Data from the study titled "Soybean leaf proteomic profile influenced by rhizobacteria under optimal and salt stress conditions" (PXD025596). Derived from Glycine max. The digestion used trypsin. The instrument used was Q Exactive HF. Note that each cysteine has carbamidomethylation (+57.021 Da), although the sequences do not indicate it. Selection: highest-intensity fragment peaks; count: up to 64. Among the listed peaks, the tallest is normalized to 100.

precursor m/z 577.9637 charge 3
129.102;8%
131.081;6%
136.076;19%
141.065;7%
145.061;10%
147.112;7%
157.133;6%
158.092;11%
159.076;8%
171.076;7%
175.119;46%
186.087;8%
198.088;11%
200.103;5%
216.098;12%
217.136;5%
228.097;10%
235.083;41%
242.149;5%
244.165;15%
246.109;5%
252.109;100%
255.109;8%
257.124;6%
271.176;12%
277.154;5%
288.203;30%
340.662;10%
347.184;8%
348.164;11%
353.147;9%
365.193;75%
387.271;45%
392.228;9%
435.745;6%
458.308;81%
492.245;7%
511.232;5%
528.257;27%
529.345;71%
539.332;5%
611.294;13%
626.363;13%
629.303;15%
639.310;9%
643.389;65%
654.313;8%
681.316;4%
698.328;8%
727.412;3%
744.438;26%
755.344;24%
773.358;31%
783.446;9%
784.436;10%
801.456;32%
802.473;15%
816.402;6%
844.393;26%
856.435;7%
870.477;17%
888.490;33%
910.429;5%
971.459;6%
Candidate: NHIYTSGASGTNAAVIR
How sure: secure, 99%
Mods: none; Elemental formula: C73H118N24O25; Matched intensity: 88%; Bond coverage: 14 of 16; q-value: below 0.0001; Residues whose order the peaks leave open: N1-H2, S6-G7
Interpreted peaks: internal AS-CO (131.081) | Imm-Y (136.076) | internal AS-H2O (141.065) | internal SG (145.061) | y1-NH3 (158.092) | internal AS (159.076) | y1 (175.119) | internal NA (186.087) | internal TN-H2O (198.088) | internal TN (216.098) | internal TSG-H2O (228.097) | b2-NH3 (235.083) | internal AAV (242.149) | internal TSG (246.109) | b2 (252.109) | internal NAA (257.124) | y2-NH3 (271.176) | internal IY (277.154) | y2 (288.203) | b3-H2O (347.184) | b3-NH3 (348.164) | b3 (365.193) | y3 (387.271) | y8-H2O^2 (392.228) | y9-H2O^2 (435.745) | y4 (458.308) | b4-NH3 (511.232) | b4 (528.257) | y5 (529.345) | b5-H2O (611.294) | y6-NH3 (626.363) | b5 (629.303) | y6 (643.389) | b6-H2O (698.328) | y7-NH3 (727.412) | y7 (744.438) | b7-H2O (755.344) | b7 (773.358) | y8-H2O (783.446) | y8-NH3 (784.436) | y8 (801.456) | a8 (816.402) | b8 (844.393) | y9-H2O (870.477) | y9 (888.490)